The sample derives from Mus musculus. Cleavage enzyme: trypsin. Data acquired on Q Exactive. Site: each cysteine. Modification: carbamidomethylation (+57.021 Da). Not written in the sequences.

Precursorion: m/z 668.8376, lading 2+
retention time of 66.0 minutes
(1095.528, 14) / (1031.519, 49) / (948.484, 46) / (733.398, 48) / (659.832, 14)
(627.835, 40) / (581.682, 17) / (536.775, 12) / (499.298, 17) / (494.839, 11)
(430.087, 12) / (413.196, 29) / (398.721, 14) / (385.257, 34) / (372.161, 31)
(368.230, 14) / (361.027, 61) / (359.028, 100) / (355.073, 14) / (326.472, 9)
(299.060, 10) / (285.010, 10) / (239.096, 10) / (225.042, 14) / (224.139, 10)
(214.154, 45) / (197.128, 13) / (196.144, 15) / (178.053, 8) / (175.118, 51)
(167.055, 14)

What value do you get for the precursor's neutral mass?
1335.661 Da, from (m/z − 1.00728) × 2.

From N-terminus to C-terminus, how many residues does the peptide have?
Residues: 11.

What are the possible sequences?
- QIM(ox)NTSFNPLR (near certain)

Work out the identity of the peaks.
m/z 175.12: y1
m/z 385.26: y3
m/z 499.30: y4
m/z 733.40: y6
m/z 948.48: y8
m/z 1095.53: y9
m/z 368.23: y3-17
m/z 1031.52: y9-64
m/z 224.14: b2-18
m/z 372.16: b3-17
m/z 214.15: a2
m/z 659.83: p-18^2

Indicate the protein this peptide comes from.
Lipase maturation factor 1 (Lmf1, Q3U3R4), residues 393 to 403.

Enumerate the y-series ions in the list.
y1, y3, y4, y6, y8 and y9.

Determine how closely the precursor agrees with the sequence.
Theoretical m/z = 668.8375, thus error = +0.1 ppm.